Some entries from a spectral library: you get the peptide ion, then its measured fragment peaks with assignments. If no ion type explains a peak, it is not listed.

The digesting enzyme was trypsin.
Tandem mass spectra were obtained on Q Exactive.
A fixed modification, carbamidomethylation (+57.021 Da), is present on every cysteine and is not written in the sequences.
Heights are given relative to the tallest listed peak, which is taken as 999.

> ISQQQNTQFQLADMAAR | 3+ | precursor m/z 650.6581
120.081	999	imm(F)
158.093	79	y1-NH3
173.129	62	a2
175.120	258	y1
198.088	40	internal SQ-H2O
201.125	106	b2
216.099	124	internal SQ
246.156	47	y2
257.124	92	internal QQ
276.135	151	internal QF
311.172	46	b3-H2O
317.193	52	y3
318.113	70	internal ADM
326.147	39	internal SQQ-H2O
344.158	100	internal SQQ
448.235	540	y4
457.241	146	b4
472.216	68	internal SQQQ
563.262	293	y5
585.299	49	b5
634.299	672	y6
747.383	597	y7
782.379	145	b7-H2O
858.419	171	y8-NH3
875.441	270	y8
911.421	52	b8-NH3
928.443	40	b8
1022.512	278	y9
Estimated confidence: confident, 99%

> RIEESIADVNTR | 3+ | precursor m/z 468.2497
102.056	81	imm(E)
112.087	97	imm(R-NH3)
157.109	63	y1-H2O
158.093	86	y1-NH3
159.077	76	internal AD-CO
175.120	291	y1
187.072	80	internal AD
214.119	31	internal VN
242.198	30	a2
259.141	87	y2-NH3
270.192	51	b2
276.166	80	y2
371.240	50	a3
373.183	121	y3-NH3
382.211	40	b3-NH3
390.211	268	y3
399.237	227	b3
489.279	683	y4
500.286	138	a4
511.254	42	b4-NH3
528.280	412	b4
587.318	462	a5
597.300	563	b5-H2O
604.307	573	y5
615.311	999	b5
675.344	699	y6
700.400	402	a6
728.396	198	b6
914.455	93	b8
Estimated confidence: confident, 99%